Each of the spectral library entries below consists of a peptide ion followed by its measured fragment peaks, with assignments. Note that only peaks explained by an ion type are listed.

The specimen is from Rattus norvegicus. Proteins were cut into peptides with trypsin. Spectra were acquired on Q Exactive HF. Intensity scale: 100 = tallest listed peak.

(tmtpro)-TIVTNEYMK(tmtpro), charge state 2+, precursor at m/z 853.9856
[
[305.214, 10] "cleaved tag"
[406.262, 23] "b1"
[451.320, 23] "y1"
[491.351, 4] "a2"
[501.336, 3] "b2-H2O"
[519.346, 22] "b2"
[582.360, 14] "y2"
[590.420, 4] "a3"
[618.415, 24] "b3"
[719.462, 11] "b4"
[745.424, 17] "y3"
[833.504, 10] "b5"
[844.980, 5] "precursor-H2O++"
[874.469, 9] "y4"
[934.552, 4] "a6"
[962.548, 22] "b6"
[988.509, 12] "y5"
[1089.557, 22] "y6"
[1097.616, 4] "a7"
[1125.611, 17] "b7"
[1188.626, 13] "y7"
[1256.651, 10] "b8"
[1301.711, 7] "y8"
[1706.963, 100] "precursor"
]
Reliability: near certain

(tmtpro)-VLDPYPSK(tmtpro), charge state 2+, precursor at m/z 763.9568
[
[305.214, 6] "cleaved tag"
[376.288, 5] "a1"
[404.282, 12] "b1"
[451.320, 8] "y1"
[517.367, 5] "b2"
[538.352, 1] "y2"
[632.394, 32] "b3"
[635.404, 31] "y3"
[729.444, 1] "b4"
[798.467, 4] "y4"
[864.514, 4] "a5"
[877.509, 1] "y5-H2O"
[892.509, 7] "b5"
[895.520, 32] "y5"
[1010.547, 4] "y6"
[1123.631, 3] "y7"
[1526.906, 100] "precursor"
]
Reliability: near certain